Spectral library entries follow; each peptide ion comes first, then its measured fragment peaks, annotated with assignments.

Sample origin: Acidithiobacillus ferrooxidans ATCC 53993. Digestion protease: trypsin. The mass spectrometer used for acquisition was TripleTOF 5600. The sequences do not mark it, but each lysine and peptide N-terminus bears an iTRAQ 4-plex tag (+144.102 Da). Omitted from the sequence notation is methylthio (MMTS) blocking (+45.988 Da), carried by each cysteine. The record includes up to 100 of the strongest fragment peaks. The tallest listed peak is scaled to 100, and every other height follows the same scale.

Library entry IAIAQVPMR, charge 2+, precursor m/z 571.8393
101.08 15
110.08 28
120.08 20
145.11 52
163.12 14
175.12 28 y1
185.13 14
216.15 15
228.17 13
229.12 12
246.14 17
258.20 15
274.16 14
277.12 13
289.13 20 y2-NH3
291.22 37
308.16 12
314.14 16
329.23 21 b2
330.19 12
331.18 11
359.23 12
367.18 11
369.20 13
370.22 13
384.21 17
386.19 48 y3-NH3
397.19 12
403.22 27
404.28 21
414.30 11
415.26 11
419.23 11
420.22 15
421.22 22
438.27 11
441.30 11
442.31 32 b3
444.27 12
446.26 13
458.25 23
494.25 15
502.29 14
503.32 11
504.29 12
506.31 15
511.26 13
513.34 22 b4
516.33 15
518.30 15
527.28 12
531.31 15
532.28 17
534.31 29
537.24 12
545.35 12
551.28 13
553.34 11
562.28 18
569.30 13
575.29 14
588.31 14
598.39 11
603.32 15
614.33 11
630.34 19 y5
647.38 20
648.37 11
660.36 16
661.33 10
701.37 69 y6
709.30 11
715.40 8
736.35 10
741.34 11
741.41 8
750.34 9
754.40 11
769.36 9
771.45 9
773.36 10
776.44 12
786.38 24
798.42 8
814.46 66 y7
867.42 9
885.49 100 y8
886.47 14
921.51 8
933.53 9
984.48 8
998.57 92
1007.52 12
1027.54 9
1077.60 16
1083.57 14
1141.63 71
1359.68 14
1404.90 8
1444.56 9
Estimated confidence: 0.99

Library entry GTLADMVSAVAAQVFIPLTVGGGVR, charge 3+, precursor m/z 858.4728
110.07 4
120.08 8 immonium F
136.08 3
143.09 4
145.11 4
159.09 3
169.10 3
175.12 5 y1
183.15 5
200.12 4
211.15 7
233.15 5
258.14 4
259.15 3
268.17 4
271.14 8
275.18 3 a2
291.22 4
294.18 10
303.18 6 b2
312.19 6
331.20 5 y3
358.18 6
370.21 5
371.19 5
372.24 6
388.27 11 a3
398.23 4
412.21 4
428.23 5 y5-NH3
445.25 9 y5
460.23 6
487.29 13 b4
504.30 4
515.27 4
527.28 3 y6-NH3
528.28 3
544.32 5 y6
564.31 4
574.29 3
584.31 5 b5-H2O
591.33 3
600.35 6
601.32 5
602.32 94 b5
609.34 3
627.35 3 y7-H2O
628.35 4 y7-NH3
645.36 10 y7
655.36 4
663.38 3 y13-NH3++
699.40 3
705.37 8 a6
715.37 3 b6-H2O
729.35 7
731.39 6
733.36 70 b6
741.42 3 y8-NH3
745.37 3
758.44 7 y8
795.44 3
804.43 6 a7
811.47 3
813.48 5
821.41 4
831.52 15
832.43 32 b7
838.48 11 y9-NH3
842.44 4
844.45 4
855.49 100 y9
883.44 4
899.49 4
901.45 18
901.45 39 b8-H2O
919.45 18 b8
951.53 4
968.59 24 y10
970.51 6
972.49 69 b9-H2O
990.49 28
990.51 5 b9
1012.51 3
1041.52 5
1061.57 4 a10
1071.61 4
1089.56 16
1089.56 13 b10
1098.58 4
1115.64 74 y11
1124.57 4
1160.60 8
1160.61 11 b11
1214.72 21 y12
1231.64 6 b12
1324.72 7
1325.75 4 y13-NH3
1342.75 12 y13
1413.81 11 y14
1484.82 8 y15
Estimated confidence: 0.99